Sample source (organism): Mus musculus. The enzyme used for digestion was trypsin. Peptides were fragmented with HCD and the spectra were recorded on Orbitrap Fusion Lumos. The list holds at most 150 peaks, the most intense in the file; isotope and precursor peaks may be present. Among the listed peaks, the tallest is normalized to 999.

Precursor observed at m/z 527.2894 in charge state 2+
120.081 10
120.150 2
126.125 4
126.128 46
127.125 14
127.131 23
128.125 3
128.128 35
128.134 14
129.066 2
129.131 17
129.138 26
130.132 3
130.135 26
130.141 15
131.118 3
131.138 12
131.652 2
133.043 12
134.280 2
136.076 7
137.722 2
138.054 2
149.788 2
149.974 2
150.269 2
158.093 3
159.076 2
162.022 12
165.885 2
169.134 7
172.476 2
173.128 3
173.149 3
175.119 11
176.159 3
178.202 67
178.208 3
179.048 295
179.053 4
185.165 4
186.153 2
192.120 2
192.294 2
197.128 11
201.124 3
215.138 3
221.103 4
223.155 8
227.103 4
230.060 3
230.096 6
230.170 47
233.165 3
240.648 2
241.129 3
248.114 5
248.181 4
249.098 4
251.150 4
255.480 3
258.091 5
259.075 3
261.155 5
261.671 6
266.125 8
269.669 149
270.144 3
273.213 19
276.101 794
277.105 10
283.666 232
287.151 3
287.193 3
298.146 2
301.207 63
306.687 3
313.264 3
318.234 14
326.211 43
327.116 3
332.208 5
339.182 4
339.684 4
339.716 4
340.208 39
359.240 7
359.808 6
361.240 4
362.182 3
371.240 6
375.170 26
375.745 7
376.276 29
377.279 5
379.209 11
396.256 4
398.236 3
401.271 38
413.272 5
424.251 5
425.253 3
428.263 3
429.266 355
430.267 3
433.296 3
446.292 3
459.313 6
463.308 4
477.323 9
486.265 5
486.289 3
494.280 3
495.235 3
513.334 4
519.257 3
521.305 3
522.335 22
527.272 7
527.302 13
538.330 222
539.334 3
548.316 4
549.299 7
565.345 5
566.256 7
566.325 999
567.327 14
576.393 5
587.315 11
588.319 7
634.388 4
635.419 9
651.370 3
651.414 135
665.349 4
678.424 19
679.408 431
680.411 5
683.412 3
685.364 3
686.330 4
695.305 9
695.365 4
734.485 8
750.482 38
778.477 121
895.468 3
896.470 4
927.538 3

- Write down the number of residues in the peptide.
  7 residues long.

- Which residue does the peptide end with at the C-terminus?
  Cysteine (C).

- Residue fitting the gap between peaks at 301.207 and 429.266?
  With a residue mass of 128.059, glutamine (Q) matches the gap of 128.059.

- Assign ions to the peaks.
  tag reporter: 126.125
tag reporter: 126.128
tag reporter: 127.125
tag reporter: 127.131
tag reporter: 128.125
tag reporter: 128.128
tag reporter: 128.134
tag reporter: 129.131
tag reporter: 129.138
tag reporter: 130.132
tag reporter: 130.135
tag reporter: 130.141
tag reporter: 131.138
immonium C(cam): 133.043
int VP-CO: 169.134
y_1: 179.048
int VP: 197.128
int HI-CO: 223.155
tag ion: 230.170
int HI: 251.150
y_2-H2O: 258.091
int QH: 266.125
a_1: 273.213
y_2: 276.101
y_2 13C: 277.105
b_1: 301.207
b_4++: 340.208
y_3: 375.170
int QHI: 379.209
a_2: 401.271
b_2: 429.266
b_2 13C: 430.267
a_3: 538.330
a_3 13C: 539.334
b_3-H2O: 548.316
b_3-NH3: 549.299
b_3: 566.325
b_3 13C: 567.327
a_4: 651.414
b_4: 679.408
b_4 13C: 680.411
a_5: 750.482
b_5: 778.477

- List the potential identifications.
  [TMT6plex]-AQHIVPC[Carbamidomethyl] [very strong, 99%]

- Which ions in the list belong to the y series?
  y1, y2 and y3.

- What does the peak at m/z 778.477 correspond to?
  The peak at m/z 778.477 is b_5: the first 5 residues (AQHIV), charge 1+.

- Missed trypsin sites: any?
  Missed sites: 0.

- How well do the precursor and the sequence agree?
  Against the calculated m/z of 527.2893, the error is +0.2 ppm.